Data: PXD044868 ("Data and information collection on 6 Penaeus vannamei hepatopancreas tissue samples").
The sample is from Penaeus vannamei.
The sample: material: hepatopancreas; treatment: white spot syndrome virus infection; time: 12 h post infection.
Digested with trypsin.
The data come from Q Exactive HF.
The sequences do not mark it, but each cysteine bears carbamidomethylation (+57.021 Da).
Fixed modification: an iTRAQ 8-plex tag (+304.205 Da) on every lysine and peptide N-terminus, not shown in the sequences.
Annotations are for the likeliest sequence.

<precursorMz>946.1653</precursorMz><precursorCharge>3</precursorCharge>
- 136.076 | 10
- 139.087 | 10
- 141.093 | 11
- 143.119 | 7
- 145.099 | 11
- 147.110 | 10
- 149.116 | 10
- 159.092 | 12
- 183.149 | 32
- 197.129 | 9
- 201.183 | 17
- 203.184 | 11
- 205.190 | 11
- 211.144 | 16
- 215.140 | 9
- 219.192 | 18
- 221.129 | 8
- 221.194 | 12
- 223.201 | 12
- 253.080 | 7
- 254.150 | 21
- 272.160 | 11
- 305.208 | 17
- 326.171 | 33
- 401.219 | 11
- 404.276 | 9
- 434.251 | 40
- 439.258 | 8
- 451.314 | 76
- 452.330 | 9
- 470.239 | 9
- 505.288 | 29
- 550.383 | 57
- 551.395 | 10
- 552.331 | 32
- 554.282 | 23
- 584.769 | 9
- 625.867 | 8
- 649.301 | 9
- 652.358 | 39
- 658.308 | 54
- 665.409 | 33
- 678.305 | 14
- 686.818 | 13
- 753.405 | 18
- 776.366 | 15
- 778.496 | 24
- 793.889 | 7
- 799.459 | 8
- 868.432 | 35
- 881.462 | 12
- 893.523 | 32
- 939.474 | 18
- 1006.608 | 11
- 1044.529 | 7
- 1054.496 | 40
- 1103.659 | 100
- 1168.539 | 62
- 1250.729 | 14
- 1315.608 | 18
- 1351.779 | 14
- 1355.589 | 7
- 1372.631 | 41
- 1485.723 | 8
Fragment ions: y7 (1103.659) | y1 (451.314) | b8 (1168.539) | y2 (550.383) | b10 (1372.631) | b1 (434.251) | b7 (1054.496) | b3 (652.358) | b5 (868.432) | int(PID) (326.171) | y3 (665.409) | y5 (893.523) | y7 2+ (552.331) | int(PI-CO) (183.149) | b2 (505.288) | y4 (778.496) | int(PIDLD) (554.282) | int(GIT-H2O) (254.150) | b9 (1315.608) | b6 (939.474) | b4 (753.405) | int(PI) (211.144) | y8 (1250.729) | y9 (1351.779) | y6 (1006.608) | int(GIT) (272.160) | int(IT-H2O) (197.129) | int(IT) (215.140) | b11 (1485.723) | y8 2+ (625.867) | b10-NH3 (1355.589)
Putative IDs:
1. EAFTDADNFGITFPIDLDVK | 0.99
Modifications: only the fixed ones
Chemical formula: C116[13C]14H198N28[15N]2O40
Calculated mass: 2835.4792 Da
Error: -1.8 ppm
Explained intensity: 70%
Bond coverage: 19 of 19
Protein: Phospholipid scramblase (C7M84_011595, A0A3R7M1A4)
Position in protein: 183-202
Taxon: Penaeus vannamei
Observed mass: 2835.474 Da
Residues whose order the peaks leave open: none